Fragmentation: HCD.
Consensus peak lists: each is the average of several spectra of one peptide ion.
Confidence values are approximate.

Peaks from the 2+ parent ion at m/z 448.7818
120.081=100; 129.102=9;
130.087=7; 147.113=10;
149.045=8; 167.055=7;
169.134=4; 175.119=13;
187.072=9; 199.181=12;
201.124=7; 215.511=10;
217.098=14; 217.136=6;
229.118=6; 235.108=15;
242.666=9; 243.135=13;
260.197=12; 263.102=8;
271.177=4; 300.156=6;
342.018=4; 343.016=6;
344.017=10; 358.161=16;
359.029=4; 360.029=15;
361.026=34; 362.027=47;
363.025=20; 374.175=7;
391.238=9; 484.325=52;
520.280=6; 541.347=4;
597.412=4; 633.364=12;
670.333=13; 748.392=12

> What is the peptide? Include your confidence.
* EGLIPVLR (confidence 0.99)

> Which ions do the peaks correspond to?
484.325 (y4), 175.119 (y1), 242.666 (y4(2+)), 187.072 (b2), 300.156 (b3), 597.412 (y5), 271.177 (y2-NH3)